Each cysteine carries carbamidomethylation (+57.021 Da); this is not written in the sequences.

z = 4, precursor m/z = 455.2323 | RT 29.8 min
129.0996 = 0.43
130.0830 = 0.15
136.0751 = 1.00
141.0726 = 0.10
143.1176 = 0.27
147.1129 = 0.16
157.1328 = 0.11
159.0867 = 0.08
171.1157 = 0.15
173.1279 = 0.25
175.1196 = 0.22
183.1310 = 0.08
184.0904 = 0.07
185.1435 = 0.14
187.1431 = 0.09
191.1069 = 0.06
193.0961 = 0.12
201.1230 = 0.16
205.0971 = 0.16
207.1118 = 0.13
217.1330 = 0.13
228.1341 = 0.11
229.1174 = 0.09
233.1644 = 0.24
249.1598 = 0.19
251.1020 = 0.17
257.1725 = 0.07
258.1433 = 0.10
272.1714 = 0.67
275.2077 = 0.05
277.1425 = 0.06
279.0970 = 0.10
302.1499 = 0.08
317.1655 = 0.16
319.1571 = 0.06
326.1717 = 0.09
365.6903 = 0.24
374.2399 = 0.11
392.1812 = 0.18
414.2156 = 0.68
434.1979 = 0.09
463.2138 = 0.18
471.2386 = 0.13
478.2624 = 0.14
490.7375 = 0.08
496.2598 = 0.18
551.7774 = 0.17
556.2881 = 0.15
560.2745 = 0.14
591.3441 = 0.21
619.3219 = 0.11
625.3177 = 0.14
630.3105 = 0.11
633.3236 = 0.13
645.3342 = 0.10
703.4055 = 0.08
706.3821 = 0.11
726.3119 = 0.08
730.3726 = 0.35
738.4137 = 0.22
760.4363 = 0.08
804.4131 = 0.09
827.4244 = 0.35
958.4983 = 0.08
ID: IDYAPFGLNPPHSHPR
Chance of being right: 99%
Other possibilities: none
Modified residues: none | Molecular formula: C84H120N24O22 | Calculated monoisotopic mass: 1816.9009 Da | Explained intensity: 51% | Cleavages seen: 12 of 15 | Neutral mass: 1816.900 Da | Order taken from the database: I1-D2, G7-L8, S13-H14
Fragment annotation:
* 136.0751 = immonium Y
* 175.1196 = y1
* 201.1230 = a2
* 205.0971 = FG internal
* 228.1341 = LN internal
* 229.1174 = b2
* 251.1020 = DY-CO internal
* 272.1714 = y2
* 279.0970 = DY internal
* 302.1499 = PFG internal
* 317.1655 = y5++
* 365.6903 = y6++
* 392.1812 = b3
* 414.2156 = y7++
* 463.2138 = b4
* 471.2386 = y8++
* 496.2598 = y4
* 556.2881 = y10++
* 560.2745 = b5
* 633.3236 = y5
* 730.3726 = y6
* 827.4244 = y7

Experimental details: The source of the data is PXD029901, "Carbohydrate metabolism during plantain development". The material is from Musa AAB Group. The sample: material: fruit pulp; extract: phenol extraction, ammonium acetate precipitation, tryptic digest. Enzyme: trypsin. Measured on Q Exactive.